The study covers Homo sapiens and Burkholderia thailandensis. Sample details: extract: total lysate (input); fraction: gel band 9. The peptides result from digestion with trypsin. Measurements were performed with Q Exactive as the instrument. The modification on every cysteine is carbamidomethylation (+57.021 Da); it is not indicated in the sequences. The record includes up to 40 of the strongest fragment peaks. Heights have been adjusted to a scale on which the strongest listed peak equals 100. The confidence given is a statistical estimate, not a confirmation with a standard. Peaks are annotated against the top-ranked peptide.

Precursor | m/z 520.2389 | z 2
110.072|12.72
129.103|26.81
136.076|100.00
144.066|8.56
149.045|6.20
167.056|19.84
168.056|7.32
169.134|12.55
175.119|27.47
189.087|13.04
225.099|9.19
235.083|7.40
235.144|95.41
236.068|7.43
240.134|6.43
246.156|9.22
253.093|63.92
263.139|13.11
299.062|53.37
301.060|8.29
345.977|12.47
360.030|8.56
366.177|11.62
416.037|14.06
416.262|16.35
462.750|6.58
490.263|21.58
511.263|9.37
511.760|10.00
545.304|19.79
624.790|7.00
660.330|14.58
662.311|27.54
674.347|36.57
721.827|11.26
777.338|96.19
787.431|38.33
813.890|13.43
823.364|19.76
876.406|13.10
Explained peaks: 136.076 is Y immonium | 175.119 is y1 | 235.144 is a2 | 263.139 is b2 | 490.263 is y4 | 662.311 is y6 | 777.338 is y7 | 876.406 is y8
Likeliest peptide: YVDGDVSER
Estimated confidence: 0.99
PTMs: none | Formula: C43H66N12O18 | Theoretical neutral mass: 1038.4618 Da | Bond coverage: 5 of 8 | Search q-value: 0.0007 | From protein: YchJ-like middle NTF2-like domain-containing protein (C7S16_3164, A0AAW9D1R3) | Taxon: Burkholderia thailandensis